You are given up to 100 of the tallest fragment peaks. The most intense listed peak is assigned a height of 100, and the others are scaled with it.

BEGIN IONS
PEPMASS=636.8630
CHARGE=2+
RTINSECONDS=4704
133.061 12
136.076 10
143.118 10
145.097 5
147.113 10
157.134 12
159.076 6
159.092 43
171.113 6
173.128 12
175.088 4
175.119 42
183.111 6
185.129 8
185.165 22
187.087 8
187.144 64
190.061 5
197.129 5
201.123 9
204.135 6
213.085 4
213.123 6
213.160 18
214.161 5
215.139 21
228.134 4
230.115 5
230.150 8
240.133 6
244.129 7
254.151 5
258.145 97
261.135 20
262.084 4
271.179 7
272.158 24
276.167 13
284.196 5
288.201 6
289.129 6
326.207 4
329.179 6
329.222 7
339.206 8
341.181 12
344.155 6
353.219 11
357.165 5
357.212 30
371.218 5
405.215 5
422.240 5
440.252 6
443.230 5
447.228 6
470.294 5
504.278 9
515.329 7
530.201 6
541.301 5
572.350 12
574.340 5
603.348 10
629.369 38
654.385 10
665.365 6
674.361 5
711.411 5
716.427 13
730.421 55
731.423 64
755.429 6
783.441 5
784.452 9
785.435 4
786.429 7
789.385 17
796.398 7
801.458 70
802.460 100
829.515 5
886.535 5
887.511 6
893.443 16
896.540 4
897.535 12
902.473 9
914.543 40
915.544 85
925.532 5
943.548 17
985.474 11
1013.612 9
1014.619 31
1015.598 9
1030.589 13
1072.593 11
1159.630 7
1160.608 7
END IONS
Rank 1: LSEGGLLVVETR, 90%
Chemical formula: C55H97N15O19
Calculated mass: 1271.7085 Da
Precursor mass error: +2.3 ppm
Bonds covered: 11 of 11
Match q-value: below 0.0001
From protein: Transcriptional regulator, ArsR family (Rmet_5569, Q1LBP8)
Protein positions: 55-66
Taxon: Cupriavidus metallidurans
Observed mass: 1271.711 Da
Assignments: 175.12 y1 +R; 276.17 y2 +T; 405.22 y3 +E; 504.28 y4 +V; 603.35 y5 +V; 716.43 y6 +L; 829.52 y7 +L; 886.54 y8 +G; 943.55 y9 +G; 1072.59 y10 +E; 1159.63 y11 +S; 201.12 b2 +LS; 925.53 y9-H2O; 183.11 b2-H2O; 173.13 a2
Likely co-fragmented peptide: SGIVLATGGGAVLR/2 at m/z 635.88, with 258.15 b3; 288.20 y2; 357.21 b4; 470.29 b5; 515.33 y5; 572.35 y6; 629.37 y7; 730.42 y8; 801.46 y9; 914.54 y10; 1013.61 y11

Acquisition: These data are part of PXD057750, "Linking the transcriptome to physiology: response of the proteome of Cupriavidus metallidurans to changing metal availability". The sample originates from Cupriavidus metallidurans CH34. Sample details: medium: Tris-buffered mineral salt medium with sodium gluconate. The peptides result from digestion with trypsin. The mass spectrometer used was Orbitrap Exploris 480, with HCD as the fragmentation method.